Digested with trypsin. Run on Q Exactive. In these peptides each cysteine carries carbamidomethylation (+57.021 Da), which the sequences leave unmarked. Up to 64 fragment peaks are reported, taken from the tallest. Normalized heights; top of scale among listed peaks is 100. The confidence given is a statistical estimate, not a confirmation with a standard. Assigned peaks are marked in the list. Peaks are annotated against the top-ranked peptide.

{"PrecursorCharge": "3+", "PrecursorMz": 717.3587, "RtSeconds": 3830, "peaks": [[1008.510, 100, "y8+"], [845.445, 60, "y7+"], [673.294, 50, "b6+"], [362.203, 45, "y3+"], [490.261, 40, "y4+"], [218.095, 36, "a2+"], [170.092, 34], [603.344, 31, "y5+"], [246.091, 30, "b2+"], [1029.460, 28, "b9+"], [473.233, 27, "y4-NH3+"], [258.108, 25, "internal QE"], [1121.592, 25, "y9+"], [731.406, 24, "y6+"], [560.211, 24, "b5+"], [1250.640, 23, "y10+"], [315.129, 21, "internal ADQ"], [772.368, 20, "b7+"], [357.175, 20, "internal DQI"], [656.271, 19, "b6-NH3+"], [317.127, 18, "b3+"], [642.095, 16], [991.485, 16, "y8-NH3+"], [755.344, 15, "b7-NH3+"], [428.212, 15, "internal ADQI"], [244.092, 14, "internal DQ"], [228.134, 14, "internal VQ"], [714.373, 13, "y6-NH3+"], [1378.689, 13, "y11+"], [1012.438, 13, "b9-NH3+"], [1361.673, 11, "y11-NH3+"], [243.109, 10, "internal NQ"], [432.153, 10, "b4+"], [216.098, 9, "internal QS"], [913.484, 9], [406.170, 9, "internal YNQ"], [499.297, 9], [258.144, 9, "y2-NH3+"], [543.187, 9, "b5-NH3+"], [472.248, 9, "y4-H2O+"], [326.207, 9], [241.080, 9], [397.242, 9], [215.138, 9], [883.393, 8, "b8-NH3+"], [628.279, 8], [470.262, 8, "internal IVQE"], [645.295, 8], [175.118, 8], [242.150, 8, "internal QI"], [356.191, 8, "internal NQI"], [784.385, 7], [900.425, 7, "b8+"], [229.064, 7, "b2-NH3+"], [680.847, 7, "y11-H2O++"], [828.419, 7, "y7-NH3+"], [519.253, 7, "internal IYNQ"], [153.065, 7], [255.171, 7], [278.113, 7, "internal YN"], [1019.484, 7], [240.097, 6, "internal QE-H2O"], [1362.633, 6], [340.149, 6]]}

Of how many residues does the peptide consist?
Its length is 18 residues.

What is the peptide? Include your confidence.
1. NMADQIVQEIYNQIQSQK (0.99)

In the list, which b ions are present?
b2, b3, b4, b5, b6, b7, b8 and b9.

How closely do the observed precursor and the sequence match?
Calc. m/z 717.3564, error +3.2 ppm.

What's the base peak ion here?
Ion y8+ is the peak at m/z 1008.510: the last 8 residues (YNQIQSQK), charge 1+.

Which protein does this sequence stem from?
transketolase (TKT, A0A8P0P403), residues 341 to 358.